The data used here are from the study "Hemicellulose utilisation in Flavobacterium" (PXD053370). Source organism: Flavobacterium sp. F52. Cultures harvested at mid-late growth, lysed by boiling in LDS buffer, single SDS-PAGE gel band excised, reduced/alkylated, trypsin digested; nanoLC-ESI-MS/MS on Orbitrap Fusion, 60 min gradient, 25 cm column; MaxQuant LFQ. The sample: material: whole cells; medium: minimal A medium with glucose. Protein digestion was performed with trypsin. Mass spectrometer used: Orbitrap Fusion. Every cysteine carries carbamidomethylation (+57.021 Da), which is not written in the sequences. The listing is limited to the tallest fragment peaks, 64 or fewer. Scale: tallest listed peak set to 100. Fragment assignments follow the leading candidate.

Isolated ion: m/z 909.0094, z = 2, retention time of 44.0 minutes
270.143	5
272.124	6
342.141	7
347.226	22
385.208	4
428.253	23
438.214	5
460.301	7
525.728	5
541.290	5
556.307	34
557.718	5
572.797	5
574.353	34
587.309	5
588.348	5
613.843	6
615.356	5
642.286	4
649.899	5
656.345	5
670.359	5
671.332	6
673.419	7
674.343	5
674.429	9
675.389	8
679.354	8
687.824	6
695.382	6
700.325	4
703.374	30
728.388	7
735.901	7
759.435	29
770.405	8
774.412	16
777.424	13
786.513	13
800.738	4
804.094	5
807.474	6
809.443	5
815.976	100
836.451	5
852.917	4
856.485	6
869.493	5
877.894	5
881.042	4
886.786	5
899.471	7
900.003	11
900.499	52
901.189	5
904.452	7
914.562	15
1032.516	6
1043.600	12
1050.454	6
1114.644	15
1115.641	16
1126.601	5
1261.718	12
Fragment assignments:
- 347.226: y3
- 428.253: b4
- 556.307: b5
- 572.797: b10^2+
- 574.353: y5
- 670.359: b12-H2O^2+
- 673.419: y6
- 679.354: b12^2+
- 695.382: y12^2+
- 703.374: b6
- 735.901: b13^2+
- 759.435: y13^2+
- 774.412: b7
- 777.424: b14-H2O^2+
- 786.513: y7
- 807.474: y14-NH3^2+
- 815.976: y14^2+
- 900.003: parent-H2O^2+
- 900.499: parent-NH3^2+
- 914.562: y8
- 1043.600: y9
- 1114.644: y10
- 1115.641: y10 M+1
- 1126.601: b10-H2O
- 1261.718: y11
Leading candidate: ADLKQFAEQLVNLTVK [99%]
Modified residues: none; Formula: C82H137N21O25; Theoretical neutral mass: 1816.0094 Da; Matched intensity: 69%; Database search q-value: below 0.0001